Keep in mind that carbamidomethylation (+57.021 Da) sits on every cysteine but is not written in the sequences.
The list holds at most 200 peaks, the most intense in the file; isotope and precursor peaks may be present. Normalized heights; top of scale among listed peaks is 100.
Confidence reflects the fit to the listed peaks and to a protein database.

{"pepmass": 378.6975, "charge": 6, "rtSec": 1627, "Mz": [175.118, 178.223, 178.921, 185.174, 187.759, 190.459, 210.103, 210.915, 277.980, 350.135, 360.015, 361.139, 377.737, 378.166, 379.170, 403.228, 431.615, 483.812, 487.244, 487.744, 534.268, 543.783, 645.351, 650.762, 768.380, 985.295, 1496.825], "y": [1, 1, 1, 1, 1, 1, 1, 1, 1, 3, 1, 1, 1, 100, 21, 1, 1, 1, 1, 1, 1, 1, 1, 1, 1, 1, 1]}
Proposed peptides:
1. IRSERPAFELHYPHMVER: 0.90
Modified residues: none | Monoisotopic mass: 2266.1429 Da | Cleavages seen: 5 of 17 | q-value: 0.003 | Source protein: Cytochrome c oxidase subunit 1 (ctaD, I7G2W4) | Protein positions: 45-62 | Measured neutral mass: 2266.141 Da | Order not shown by the fragments: I1-E9, L10-Y12, P13-H14, V16-E17
Annotated peaks: 175.118: y1+, 403.228: y3+, 534.268: y4+, 768.380: y6+, 543.783: b9++

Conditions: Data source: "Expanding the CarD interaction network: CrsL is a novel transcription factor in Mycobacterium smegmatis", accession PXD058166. The biological material was derived from Mycolicibacterium smegmatis. Experimental condition: material: cells; genotype: wild type (untagged); time: stationary phase (24 h); medium: Middlebrook 7H9 with 0.2% glycerol and 0.05% Tween 80; extract: anti-FLAG immunoprecipitation eluate. Digestion protease: trypsin. Fragmentation by HCD; spectra measured on Orbitrap Fusion Lumos.